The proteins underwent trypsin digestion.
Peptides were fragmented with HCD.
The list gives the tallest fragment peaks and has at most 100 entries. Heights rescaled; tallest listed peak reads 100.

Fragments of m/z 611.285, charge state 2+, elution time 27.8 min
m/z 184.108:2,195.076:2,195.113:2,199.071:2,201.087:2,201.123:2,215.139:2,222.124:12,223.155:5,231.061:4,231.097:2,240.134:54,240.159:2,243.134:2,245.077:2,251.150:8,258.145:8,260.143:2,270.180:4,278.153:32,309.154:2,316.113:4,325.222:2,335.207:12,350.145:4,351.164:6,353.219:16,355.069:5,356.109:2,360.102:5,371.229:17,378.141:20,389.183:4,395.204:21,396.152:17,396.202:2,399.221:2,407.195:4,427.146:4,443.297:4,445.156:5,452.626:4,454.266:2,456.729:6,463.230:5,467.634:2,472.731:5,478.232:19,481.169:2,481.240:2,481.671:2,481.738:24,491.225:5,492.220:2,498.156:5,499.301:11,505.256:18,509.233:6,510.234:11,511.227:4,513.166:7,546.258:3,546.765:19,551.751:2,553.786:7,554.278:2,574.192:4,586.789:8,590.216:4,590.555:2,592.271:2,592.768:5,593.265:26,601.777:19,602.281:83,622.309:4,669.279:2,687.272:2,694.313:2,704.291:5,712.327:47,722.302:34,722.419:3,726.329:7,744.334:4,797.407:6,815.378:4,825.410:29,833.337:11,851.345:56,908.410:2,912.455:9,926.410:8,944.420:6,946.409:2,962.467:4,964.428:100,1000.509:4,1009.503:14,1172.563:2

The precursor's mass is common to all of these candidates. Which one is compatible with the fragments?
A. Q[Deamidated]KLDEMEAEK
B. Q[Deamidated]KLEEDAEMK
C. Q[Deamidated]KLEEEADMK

Answer: B (Q[Deamidated]KLEEDAEMK).

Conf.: 99%
Fragment assignments: 201.087 = internal AE, 215.139 = internal LE-CO, 240.134 = b2-H2O, 243.134 = internal LE, 245.077 = internal ED, 258.145 = b2, 260.143 = y2-H2O, 278.153 = y2, 316.113 = internal EDA, 353.219 = b3-H2O, 371.229 = b3, 389.183 = y3-H2O, 407.195 = y3, 445.156 = internal EEDA, 478.232 = y4, 546.765 = y9²⁺, 593.265 = y5, 602.281 = prec-H2O²⁺, 704.291 = y6-H2O, 722.302 = y6, 726.329 = b6-H2O, 744.334 = b6, 815.378 = b7, 833.337 = y7-H2O, 851.345 = y7, 926.410 = b8-H2O, 944.420 = b8, 964.428 = y8